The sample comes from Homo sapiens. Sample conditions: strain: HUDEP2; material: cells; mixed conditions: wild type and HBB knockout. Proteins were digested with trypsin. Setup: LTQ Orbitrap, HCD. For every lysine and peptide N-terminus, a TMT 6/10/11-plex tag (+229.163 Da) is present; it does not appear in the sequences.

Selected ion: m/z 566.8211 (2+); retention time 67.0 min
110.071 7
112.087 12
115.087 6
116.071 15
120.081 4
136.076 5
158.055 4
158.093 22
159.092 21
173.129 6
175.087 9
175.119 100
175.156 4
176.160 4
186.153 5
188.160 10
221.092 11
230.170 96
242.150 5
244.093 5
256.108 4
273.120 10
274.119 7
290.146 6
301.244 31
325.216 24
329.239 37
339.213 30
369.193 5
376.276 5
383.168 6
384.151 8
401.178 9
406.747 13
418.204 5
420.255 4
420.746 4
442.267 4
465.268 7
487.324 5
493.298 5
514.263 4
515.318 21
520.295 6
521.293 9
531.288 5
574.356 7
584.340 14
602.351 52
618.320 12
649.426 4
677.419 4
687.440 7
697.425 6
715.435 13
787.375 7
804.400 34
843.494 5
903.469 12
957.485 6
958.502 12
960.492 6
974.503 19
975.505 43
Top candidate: VWSLQDR (confidence 99%)
PTMs: only the fixed ones
Formula: C48[13C]4H82N13[15N]O14
Mass error: +3.3 ppm
Intensity explained: 64%
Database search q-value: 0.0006
Order taken from the database: none
Ion assignments:
112.087	imm. R-NH3
158.093	y1-NH3+
159.092	imm. W
175.119	y1+
230.170	whole tag
242.150	int. LQ
244.093	int. QD
256.108	int. WS-H2O
273.120	y2-NH3+
274.119	int. WS
290.146	y2+
301.244	a1+
329.239	b1+
401.178	y3-NH3+
418.204	y3+
487.324	a2+
514.263	y4-NH3+
515.318	b2+
531.288	y4+
574.356	a3+
584.340	b3-H2O+
602.351	b3+
618.320	y5+
687.440	a4+
697.425	b4-H2O+
715.435	b4+
787.375	y6-NH3+
804.400	y6+
843.494	b5+